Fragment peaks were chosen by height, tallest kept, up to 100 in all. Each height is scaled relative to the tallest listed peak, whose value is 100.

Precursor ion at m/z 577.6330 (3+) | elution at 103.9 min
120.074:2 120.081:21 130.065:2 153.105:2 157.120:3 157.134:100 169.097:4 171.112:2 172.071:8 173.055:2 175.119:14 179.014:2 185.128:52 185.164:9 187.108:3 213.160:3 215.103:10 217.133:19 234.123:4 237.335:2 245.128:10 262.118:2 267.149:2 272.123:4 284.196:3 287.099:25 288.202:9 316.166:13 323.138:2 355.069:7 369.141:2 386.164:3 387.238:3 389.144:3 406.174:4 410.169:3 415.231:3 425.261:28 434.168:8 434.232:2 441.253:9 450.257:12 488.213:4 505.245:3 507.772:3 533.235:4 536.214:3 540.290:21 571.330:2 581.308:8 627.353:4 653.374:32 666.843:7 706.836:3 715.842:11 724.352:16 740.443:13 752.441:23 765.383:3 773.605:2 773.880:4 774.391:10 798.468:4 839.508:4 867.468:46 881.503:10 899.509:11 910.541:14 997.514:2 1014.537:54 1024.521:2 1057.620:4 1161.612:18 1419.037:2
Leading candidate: ALVDGNFFDVLDHLR (99%)
Mods: none | Molecular formula: C79H119N21O23 | Error: -0.9 ppm | Share of listed intensity explained: 73% | Source protein: Putative transcriptional regulator, XRE family (Pden_1093, A1B107) | Position in protein: 83-97 | Taxon: Paracoccus denitrificans | Neutral mass: 1729.877 Da | Stretches of unproven order: A1-L2, G5-N6
Annotated peaks:
157.134,a2
1014.537,y8
185.128,b2
867.468,y7
653.374,y5
425.261,y3
287.099,int(DGN)
752.441,y6
540.290,y4
120.081,immonium F
1161.612,y9
724.352,y12 2+
175.119,y1
715.842,y12-NH3 2+
215.103,int(VD)
185.164,int(LV-CO)
288.202,y2
172.071,int(GN)
581.308,y9 2+
434.168,int(DGNF)
666.843,y11 2+
773.880,y13 2+
234.123,int(NF-CO)
272.123,int(VDG)
187.108,int(VD-CO)
507.772,y8 2+
213.160,int(LV)
386.164,int(VDGN)
410.169,int(FFD)
284.196,b3
173.055,int(DG)
262.118,int(NF)
997.514,y8-NH3
434.232,y7 2+

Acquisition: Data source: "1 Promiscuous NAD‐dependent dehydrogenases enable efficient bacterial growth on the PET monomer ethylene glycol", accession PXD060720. Sample species: Paracoccus denitrificans SD1. Recorded for this sample: material: cells. For digestion, trypsin was used. Acquired on Orbitrap Exploris 480 with HCD.